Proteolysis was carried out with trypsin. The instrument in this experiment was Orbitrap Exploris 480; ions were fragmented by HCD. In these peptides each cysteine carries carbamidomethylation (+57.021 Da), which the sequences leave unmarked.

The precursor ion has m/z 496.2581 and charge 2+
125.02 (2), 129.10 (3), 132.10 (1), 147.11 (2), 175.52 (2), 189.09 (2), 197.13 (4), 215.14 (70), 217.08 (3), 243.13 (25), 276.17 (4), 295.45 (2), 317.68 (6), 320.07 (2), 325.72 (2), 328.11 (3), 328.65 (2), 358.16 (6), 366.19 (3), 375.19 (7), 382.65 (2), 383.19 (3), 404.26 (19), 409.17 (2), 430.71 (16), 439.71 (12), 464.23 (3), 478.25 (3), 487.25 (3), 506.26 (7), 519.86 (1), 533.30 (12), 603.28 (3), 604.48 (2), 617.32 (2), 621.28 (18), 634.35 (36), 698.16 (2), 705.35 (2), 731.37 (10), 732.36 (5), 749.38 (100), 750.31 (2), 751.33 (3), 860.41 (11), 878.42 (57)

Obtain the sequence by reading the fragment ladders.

A precursor at m/z 496.2581 with charge 2+ means a neutral mass of 990.502 Da.

For the y series, read from the C-terminus and start from water plus a proton (19.018):
y1 147.11: +128.09 = K
y3 404.26: +257.15 = a gap (could be E + K, or R + T, in either order)
y4 533.30: +129.04 = E
y5 634.35: +101.05 = T
y6 749.38: +115.03 = D
y7 878.42: +129.04 = E
Subtract the last y ion from the whole peptide (MH+): 113.09 = L/I

With a proton (1.007) as the starting point, the b ladder from the N-terminus reads:
b2 243.13: +242.12 = a gap (could be E + L/I, or K + N, in either order)
b3 358.16: +115.03 = D

Partial sequence: LEDTE[257.15]K. Each L may be isoleucine.

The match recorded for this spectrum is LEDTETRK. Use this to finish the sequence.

- TR: calculated 257.149, observed 257.15
The whole peptide comes to 990.498 Da, against 990.502 measured.

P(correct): 0.99
Explained peaks: [(147.11, "y1"), (404.26, "y3"), (533.30, "y4"), (634.35, "y5"), (317.68, "y5^2+"), (749.38, "y6"), (375.19, "y6^2+"), (878.42, "y7"), (439.71, "y7^2+"), (243.13, "b2"), (358.16, "b3"), (129.10, "y1-18"), (617.32, "y5-17"), (731.37, "y6-18"), (732.36, "y6-17"), (366.19, "y6-18^2+"), (860.41, "y7-18"), (430.71, "y7-18^2+"), (215.14, "a2"), (487.25, "parent-18^2+"), (189.09, "int DT-28"), (217.08, "int DT")]